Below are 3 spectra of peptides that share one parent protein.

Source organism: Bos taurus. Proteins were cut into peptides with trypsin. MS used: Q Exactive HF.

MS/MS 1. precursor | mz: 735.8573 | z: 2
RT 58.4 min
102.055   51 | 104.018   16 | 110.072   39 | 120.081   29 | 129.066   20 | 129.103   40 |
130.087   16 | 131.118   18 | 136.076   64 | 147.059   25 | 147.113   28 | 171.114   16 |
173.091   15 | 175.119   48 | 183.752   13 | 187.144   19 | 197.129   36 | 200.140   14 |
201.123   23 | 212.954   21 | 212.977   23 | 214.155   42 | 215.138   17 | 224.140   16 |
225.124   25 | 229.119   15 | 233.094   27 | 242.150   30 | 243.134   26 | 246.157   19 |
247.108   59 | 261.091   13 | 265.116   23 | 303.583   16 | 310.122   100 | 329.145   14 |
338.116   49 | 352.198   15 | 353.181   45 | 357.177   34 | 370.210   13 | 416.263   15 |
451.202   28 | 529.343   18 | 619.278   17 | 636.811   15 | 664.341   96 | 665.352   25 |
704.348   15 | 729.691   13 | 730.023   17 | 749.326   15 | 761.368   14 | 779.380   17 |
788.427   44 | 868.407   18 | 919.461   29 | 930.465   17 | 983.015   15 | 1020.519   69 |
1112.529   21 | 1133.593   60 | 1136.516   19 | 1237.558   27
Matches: {"C[Propionamide]YLTMTQALEAR": "99%"}
Assigned peaks: 310.122 is a2 | 1020.519 is y9 | 136.076 is imm(Y) | 1133.593 is y10 | 102.055 is imm(E) | 338.116 is b2 | 175.119 is y1 | 788.427 is y7 | 919.461 is y8 | 451.202 is b3 | 147.059 is a1 | 246.157 is y2
Looks chimeric with: QLQVAEQAVTGYHDPFSGTR, 3+, precursor 735.36. Ions: 242.150 is b2 | 370.210 is b3 | 664.341 is y6 | 1136.516 is y10 | 1237.558 is y11

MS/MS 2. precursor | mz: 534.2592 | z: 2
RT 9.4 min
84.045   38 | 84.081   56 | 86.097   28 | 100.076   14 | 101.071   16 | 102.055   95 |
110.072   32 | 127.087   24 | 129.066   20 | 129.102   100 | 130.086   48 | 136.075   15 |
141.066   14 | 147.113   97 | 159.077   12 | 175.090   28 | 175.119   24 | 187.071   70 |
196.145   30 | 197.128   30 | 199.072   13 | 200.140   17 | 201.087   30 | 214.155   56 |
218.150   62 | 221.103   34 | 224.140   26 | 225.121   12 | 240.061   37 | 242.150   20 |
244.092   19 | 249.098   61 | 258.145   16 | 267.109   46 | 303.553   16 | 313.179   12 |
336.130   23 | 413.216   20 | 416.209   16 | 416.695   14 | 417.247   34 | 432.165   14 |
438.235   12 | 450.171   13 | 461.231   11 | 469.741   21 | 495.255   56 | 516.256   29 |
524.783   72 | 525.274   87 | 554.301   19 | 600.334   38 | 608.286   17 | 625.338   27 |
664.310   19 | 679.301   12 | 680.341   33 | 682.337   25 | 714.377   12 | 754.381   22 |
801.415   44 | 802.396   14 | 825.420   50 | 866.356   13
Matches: {"EHSNPNLEK": "99%"}
Assigned peaks: 129.102 is y1-H2O | 147.113 is y1 | 102.055 is a1 | 249.098 is b2-H2O | 84.081 is imm(K-NH3) | 130.086 is y1-NH3 | 267.109 is b2 | 801.415 is y7 | 84.045 is imm(E-H2O) | 600.334 is y5 | 110.072 is imm(H) | 86.097 is imm(L/I) | 336.130 is b3-H2O | 469.741 is y8^2 | 258.145 is y2-H2O | 450.171 is b4-H2O | 714.377 is y6 | 461.231 is y8-NH3^2

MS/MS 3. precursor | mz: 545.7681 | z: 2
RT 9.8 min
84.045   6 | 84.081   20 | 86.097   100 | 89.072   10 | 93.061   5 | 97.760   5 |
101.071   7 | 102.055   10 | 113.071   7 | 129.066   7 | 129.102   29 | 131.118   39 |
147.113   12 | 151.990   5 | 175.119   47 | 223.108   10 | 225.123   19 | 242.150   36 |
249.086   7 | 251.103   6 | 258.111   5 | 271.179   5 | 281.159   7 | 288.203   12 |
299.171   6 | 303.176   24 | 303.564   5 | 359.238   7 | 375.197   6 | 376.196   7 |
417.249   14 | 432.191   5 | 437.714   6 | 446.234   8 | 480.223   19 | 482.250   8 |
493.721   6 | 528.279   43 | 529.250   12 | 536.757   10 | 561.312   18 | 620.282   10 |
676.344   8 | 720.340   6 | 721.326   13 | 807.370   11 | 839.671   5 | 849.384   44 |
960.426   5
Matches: {"LQGATC[Propionamide]ANNK": "99%"}
Assigned peaks: 86.097 is imm(L/I) | 849.384 is y8 | 242.150 is b2 | 129.102 is y1-H2O | 84.081 is imm(K-NH3) | 225.123 is b2-NH3 | 480.223 is y9-H2O^2 | 721.326 is y6 | 147.113 is y1 | 620.282 is y5 | 536.757 is precursor-H2O^2 | 446.234 is y4 | 101.071 is imm(Q) | 129.066 is int(GA) | 281.159 is b3-H2O | 299.171 is b3 | 84.045 is imm(Q-NH3) | 375.197 is y3 | 271.179 is a3 | 960.426 is y9-NH3

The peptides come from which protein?
Cytoplasmic dynein 1 heavy chain 1 (DYNC1H1, E1BDX8).